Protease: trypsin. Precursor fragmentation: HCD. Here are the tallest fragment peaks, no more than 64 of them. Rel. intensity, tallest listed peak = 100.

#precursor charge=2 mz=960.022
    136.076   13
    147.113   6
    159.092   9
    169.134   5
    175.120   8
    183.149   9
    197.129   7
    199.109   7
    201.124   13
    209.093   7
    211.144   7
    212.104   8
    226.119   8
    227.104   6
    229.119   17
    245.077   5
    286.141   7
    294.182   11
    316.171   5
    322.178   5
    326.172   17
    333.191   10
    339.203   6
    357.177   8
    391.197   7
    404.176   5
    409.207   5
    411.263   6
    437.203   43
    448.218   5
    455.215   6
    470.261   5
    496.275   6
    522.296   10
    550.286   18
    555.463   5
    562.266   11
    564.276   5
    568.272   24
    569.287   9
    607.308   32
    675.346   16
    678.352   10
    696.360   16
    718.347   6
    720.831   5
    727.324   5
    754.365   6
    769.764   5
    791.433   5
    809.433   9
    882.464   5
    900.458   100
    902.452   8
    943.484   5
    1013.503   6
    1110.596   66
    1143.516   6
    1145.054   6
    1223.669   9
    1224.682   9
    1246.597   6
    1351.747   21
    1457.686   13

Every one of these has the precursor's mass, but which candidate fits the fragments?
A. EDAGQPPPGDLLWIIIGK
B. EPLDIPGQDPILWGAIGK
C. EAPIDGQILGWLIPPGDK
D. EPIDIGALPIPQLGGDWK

D, i.e. EPIDIGALPIPQLGGDWK. The counts of b and y ions that match are 2 for A, 4 for B, 1 for C and 13 for D.

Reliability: very high
Assigned peaks: y1 at 147.113 | imm. W at 159.092 | internal PI-28 at 183.149 | a2 at 199.109 | internal ID-28 at 201.124 | b2-18 at 209.093 | internal PI at 211.144 | internal PQ at 226.119 | b2 at 227.104 | internal ID at 229.119 | internal DIG at 286.141 | y2-17 at 316.171 | b3-18 at 322.178 | internal PID at 326.172 | y2 at 333.191 | internal IPQ at 339.203 | internal DIGA at 357.177 | b4-18 at 437.203 | y3 at 448.218 | b4 at 455.215 | internal PIDIG at 496.275 | b5-18 at 550.286 | y5 at 562.266 | internal PQLGGD at 568.272 | b6-18 at 607.308 | y6 at 675.346 | b7-18 at 678.352 | b7 at 696.360 | b8-18 at 791.433 | b8 at 809.433 | y8-18 at 882.464 | y8 at 900.458 | y10 at 1110.596 | y11 at 1223.669 | y11 M+1 at 1224.682 | y13 at 1351.747